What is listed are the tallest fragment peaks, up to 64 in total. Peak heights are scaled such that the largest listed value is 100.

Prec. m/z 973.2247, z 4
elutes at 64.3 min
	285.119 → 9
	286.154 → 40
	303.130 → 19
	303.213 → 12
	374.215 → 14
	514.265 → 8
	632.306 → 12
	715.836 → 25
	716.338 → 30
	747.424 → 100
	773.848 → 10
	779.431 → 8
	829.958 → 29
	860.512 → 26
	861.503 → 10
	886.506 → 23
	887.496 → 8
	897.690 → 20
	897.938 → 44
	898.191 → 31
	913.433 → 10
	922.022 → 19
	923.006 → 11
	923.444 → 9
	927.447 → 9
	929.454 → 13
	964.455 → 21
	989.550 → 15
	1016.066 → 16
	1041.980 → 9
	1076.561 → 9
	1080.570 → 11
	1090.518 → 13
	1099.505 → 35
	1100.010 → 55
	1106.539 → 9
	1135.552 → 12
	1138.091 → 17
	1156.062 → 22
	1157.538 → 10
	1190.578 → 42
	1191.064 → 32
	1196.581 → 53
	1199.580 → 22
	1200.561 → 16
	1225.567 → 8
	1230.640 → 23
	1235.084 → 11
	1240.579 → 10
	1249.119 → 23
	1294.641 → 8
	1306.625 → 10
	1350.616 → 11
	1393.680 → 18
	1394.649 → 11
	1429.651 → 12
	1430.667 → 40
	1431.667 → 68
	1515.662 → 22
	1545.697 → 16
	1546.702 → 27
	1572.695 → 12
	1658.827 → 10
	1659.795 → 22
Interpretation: TGTIVEERVNRPGWNEEDDISVSDDSELPTSTTLK (0.90)
PTMs: none | Calculated mass: 3888.8501 Da | Precursor mass error: +5.0 ppm | Explained intensity: 36% | Bonds covered: 9 of 34 | Protein match: Myotubularin-related protein 13 (Sbf2, E9PXF8) | Protein positions: 1063-1097 | Taxon: Mus musculus | Measured neutral mass: 3888.870 Da
Annotation:
y(7)++	374.215
VEER internal	514.265
y(7)+	747.424
y(8)+	860.512
y(9)+	989.550
b(18)++	1041.980
b(19)-H2O++	1090.518
b(19)++	1099.505
b(19)++ iso1	1100.010
b(20)++	1156.062
b(21)-H2O++	1190.578
b(21)-NH3++	1191.064
b(21)++	1199.580
b(22)-NH3++	1240.579
b(22)++	1249.119
y(12)+	1306.625
y(13)+	1393.680
b(27)++	1515.662

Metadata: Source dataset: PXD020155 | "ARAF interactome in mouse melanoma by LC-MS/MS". This sample is of Mus musculus origin. Conditions of this sample: strain: NRAS-mutated mouse melanoma cells; material: cultured melanoma cells; medium: HAM F-12 with 10% fetal bovine serum; extract: anti-ARAF immunoprecipitation, on-bead tryptic digest. Digestion enzyme: trypsin. Precursors were fragmented using HCD; instrument: Q Exactive HF-X.